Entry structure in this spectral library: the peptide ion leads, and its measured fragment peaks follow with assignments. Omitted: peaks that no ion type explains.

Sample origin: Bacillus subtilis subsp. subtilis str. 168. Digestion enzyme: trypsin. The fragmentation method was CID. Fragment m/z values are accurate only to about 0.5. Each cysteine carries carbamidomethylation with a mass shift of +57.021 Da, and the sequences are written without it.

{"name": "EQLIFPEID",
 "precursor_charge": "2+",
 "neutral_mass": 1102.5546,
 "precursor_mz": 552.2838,
 "ms2": [[247.1, 773, "y2"], [371.3, 892, "b3"], [455.4, 728, "y4-18"], [466.3, 2263, "b4-18"], [473.3, 10000, "y4"], [484.2, 4082, "b4"], [620.4, 7534, "y5"], [631.4, 9648, "b5"], [733.5, 637, "y6"], [857.5, 6450, "b7"], [970.7, 670, "b8"]]}
Confidence in the match: secure, 99%

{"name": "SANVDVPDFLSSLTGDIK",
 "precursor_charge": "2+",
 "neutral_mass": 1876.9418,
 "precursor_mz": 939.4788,
 "ms2": [[469.3, 306, "b5-18"], [487.3, 393, "b5"], [533.3, 205, "y5"], [568.3, 594, "b6-18"], [569.3, 938, "b6-17"], [570.3, 168, "b6-17 iso1"], [586.3, 1812, "b6"], [587.4, 238, "b6 iso1"], [733.6, 333, "y7"], [820.5, 924, "y8"], [821.5, 158, "y8 iso1"], [1041.7, 201, "b10-17"], [1058.4, 286, "b10"], [1059.5, 195, "b10 iso1"], [1080.8, 206, "y10"], [1081.8, 178, "y10 iso1"], [1274.9, 226, "y12-18"], [1292.8, 10000, "y12"], [1293.8, 5098, "y12 iso1"], [1391.9, 794, "y13"], [1392.9, 415, "y13 iso1"], [1507.0, 1229, "y14"], [1507.9, 671, "y14 iso1"]]}
Confidence in the match: secure, 99%

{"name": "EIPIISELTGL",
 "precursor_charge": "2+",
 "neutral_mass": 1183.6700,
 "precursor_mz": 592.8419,
 "ms2": [[290.2, 850, "y3"], [403.3, 1038, "y4"], [453.4, 1597, "b4"], [532.4, 5342, "y5"], [533.3, 707, "y5 iso1"], [548.5, 1613, "b5-18"], [566.4, 10000, "b5"], [601.5, 683, "y6-18"], [619.3, 9956, "y6"], [653.5, 4067, "b6"], [732.5, 2705, "y7"], [782.5, 1644, "b7"], [895.6, 1906, "b8"], [924.7, 663, "y9-18"], [942.7, 787, "y9"], [996.8, 3074, "b9"], [1053.6, 984, "b10"]]}
Confidence in the match: secure, 99%

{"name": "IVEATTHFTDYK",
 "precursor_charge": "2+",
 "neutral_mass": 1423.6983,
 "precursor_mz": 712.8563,
 "ms2": [[292.2, 493, "y2-18"], [310.2, 5087, "y2"], [342.3, 502, "b3"], [413.3, 446, "b4"], [425.2, 456, "y3"], [526.2, 1027, "y4"], [607.0, 5808, "y10(2+)"], [656.3, 2149, "y11(2+) or y5-17"], [673.3, 1742, "y5"], [704.0, 2014, "parent-18(2+)"], [734.4, 459, "b7-18"], [752.6, 626, "b7"], [810.4, 2411, "y6"], [811.5, 768, "y6 iso1"], [899.5, 897, "b8"], [911.5, 2664, "y7"], [912.5, 612, "y7 iso1"], [1000.7, 701, "b9"], [1001.8, 384, "b9 iso1"], [1012.6, 2215, "y8"], [1013.6, 988, "y8 iso1"], [1083.5, 1827, "y9"], [1084.6, 799, "y9 iso1"], [1115.6, 10000, "b10"], [1116.6, 3963, "b10 iso1"], [1194.6, 802, "y10-18"], [1212.6, 3297, "y10"], [1213.7, 1536, "y10 iso1"], [1278.7, 1165, "b11"], [1279.7, 905, "b11 iso1"]]}
Confidence in the match: secure, 99%

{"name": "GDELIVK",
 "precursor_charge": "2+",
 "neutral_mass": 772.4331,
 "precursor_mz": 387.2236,
 "ms2": [[129.0, 1209, "y1-18"], [145.0, 521, "a2"], [147.0, 2412, "y1"], [173.0, 2932, "b2"], [229.1, 442, "y2-17"], [246.1, 2883, "y2"], [301.2, 449, "y5(2+)"], [302.1, 1134, "b3"], [359.1, 4023, "y3 or y6(2+)"], [378.1, 6885, "parent-18(2+)"], [397.1, 847, "b4-18"], [415.3, 1803, "b4"], [472.4, 3711, "y4"], [473.3, 1102, "y4 iso1"], [510.2, 1129, "b5-18"], [528.2, 2581, "b5"], [583.4, 344, "y5-18"], [601.4, 10000, "y5"], [609.3, 1957, "b6-18"], [627.4, 3220, "b6"]]}
Confidence in the match: probable, 95%